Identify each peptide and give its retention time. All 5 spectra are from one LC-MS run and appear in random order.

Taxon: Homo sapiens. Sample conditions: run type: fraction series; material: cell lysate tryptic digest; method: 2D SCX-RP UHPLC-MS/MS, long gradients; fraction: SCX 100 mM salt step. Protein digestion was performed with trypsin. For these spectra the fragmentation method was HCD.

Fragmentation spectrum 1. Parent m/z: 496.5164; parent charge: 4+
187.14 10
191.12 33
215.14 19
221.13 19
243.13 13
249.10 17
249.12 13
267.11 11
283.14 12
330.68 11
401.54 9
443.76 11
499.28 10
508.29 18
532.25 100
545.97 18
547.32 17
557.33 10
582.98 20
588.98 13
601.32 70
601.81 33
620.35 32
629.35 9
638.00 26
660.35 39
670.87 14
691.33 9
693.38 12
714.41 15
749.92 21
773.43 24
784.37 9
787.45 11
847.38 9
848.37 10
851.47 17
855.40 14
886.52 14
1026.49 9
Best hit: AFEHLQQ(+0.98)LELIKPMER (prob. 0.90); alternatively AFEHLQ(+0.98)QLELIKPMER (prob. 0.10)
Identified fragments, assuming the first: y4 at 532.25, y5 at 660.35, y5(2+) at 330.68, y6 at 773.43, y7 at 886.52, y7(2+) at 443.76, y8(2+) at 508.29, y10(2+) at 629.35, y11(2+) at 693.38, y12(2+) at 749.92, y13(3+) at 545.97, y14(3+) at 588.98, y15(3+) at 638.00, b7 at 855.40, y8-H2O(2+) at 499.28, y10-H2O(2+) at 620.35, a2 at 191.12, Q(+0.98)L-CO internal at 215.14, Q(+0.98)L internal at 243.13, EH-H2O internal at 249.10, EH internal at 267.11
RT (min): 101.4

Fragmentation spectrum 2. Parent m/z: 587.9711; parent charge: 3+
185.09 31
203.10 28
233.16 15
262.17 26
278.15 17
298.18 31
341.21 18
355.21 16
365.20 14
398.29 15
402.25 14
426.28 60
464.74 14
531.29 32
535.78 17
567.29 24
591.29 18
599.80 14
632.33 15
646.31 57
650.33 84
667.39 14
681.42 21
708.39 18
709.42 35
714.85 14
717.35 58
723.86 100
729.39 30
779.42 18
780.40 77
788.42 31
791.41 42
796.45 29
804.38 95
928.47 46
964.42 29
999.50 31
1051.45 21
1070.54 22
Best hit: TTLFTQAAHGGQASLMK (prob. 0.99)
Identified fragments: y2 at 278.15, y8 at 791.41, y9 at 928.47, y9(2+) at 464.74, y10 at 999.50, y11 at 1070.54, y11(2+) at 535.78, y12(2+) at 599.80, y13(2+) at 650.33, y14(2+) at 723.86, y15(2+) at 780.40, b2 at 203.10, y5-H2O at 531.29, y7-NH3 at 717.35, y12-NH3(2+) at 591.29, y14-H2O(2+) at 714.85, b2-H2O at 185.09, b3-H2O at 298.18
RT (min): 74.3

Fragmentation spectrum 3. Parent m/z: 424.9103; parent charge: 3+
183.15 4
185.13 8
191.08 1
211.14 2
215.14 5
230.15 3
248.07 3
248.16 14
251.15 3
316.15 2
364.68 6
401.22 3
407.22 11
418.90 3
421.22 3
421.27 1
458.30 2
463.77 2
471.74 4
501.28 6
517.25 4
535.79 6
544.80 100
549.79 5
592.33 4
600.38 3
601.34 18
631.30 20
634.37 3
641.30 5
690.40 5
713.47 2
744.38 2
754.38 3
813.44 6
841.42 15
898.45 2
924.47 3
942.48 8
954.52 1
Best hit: ALSC(+57.02)LRNPLTK (prob. 0.99)
Identified fragments: y2 at 248.16, y4 at 458.30, y7(2+) at 421.27, y8(2+) at 501.28, y9(2+) at 544.80, y10(2+) at 601.34, b2 at 185.13, y2-H2O at 230.15, y9-H2O(2+) at 535.79, y10-H2O(2+) at 592.33, p-H2O(3+) at 418.90, PL-CO internal at 183.15, PL internal at 211.14, LT internal at 215.14, SC(+57.02) internal at 248.07, SC(+57.02)LR internal at 517.25
RT (min): 65.8

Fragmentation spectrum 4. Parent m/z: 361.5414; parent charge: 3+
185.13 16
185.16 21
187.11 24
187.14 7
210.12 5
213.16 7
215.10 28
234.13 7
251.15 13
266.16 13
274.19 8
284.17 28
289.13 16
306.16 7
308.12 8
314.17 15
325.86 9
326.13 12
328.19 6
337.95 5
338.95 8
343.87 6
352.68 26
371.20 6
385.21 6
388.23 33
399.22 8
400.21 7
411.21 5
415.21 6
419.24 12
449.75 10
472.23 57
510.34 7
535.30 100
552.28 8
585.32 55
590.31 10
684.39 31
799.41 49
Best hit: AIVN(+0.98)VIGMHK (prob. 0.99)
Identified fragments: y2 at 284.17, y3 at 415.21, y4 at 472.23, y5 at 585.32, y6 at 684.39, y7 at 799.41, y7(2+) at 400.21, y8(2+) at 449.75, b2 at 185.13, b4 at 399.22, y2-H2O at 266.16, VN(+0.98)V internal at 314.17, GMH internal at 326.13, IVN(+0.98) internal at 328.19, N(+0.98)VIG internal at 385.21
RT (min): 74.7

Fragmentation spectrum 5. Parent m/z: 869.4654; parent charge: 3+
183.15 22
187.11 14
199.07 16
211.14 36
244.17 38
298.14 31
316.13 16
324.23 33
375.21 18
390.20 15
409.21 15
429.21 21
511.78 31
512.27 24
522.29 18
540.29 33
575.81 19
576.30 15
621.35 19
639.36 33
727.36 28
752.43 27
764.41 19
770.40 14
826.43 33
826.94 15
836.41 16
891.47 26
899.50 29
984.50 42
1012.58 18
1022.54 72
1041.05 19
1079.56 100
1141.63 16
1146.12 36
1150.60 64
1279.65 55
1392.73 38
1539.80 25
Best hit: VSEPLLWELFLQ(+0.98)AGPVVNTHMPK (prob. 0.99)
Identified fragments: y2 at 244.17, y3 at 375.21, y6 at 727.36, y7 at 826.43, y9 at 1022.54, y9(2+) at 511.78, y10 at 1079.56, y10(2+) at 540.29, y11 at 1150.60, y11(2+) at 575.81, y12 at 1279.65, y13 at 1392.73, y14 at 1539.80, y14(2+) at 770.40, y15(2+) at 826.94, y16(2+) at 891.47, y17(2+) at 984.50, y18(2+) at 1041.05, y20(2+) at 1146.12, y20(3+) at 764.41, b2 at 187.11, b3-H2O at 298.14, PL-CO internal at 183.15, PL internal at 211.14, PLL internal at 324.23, ELF internal at 390.20, LWE internal at 429.21, PLLWEL internal at 752.43
RT (min): 174.3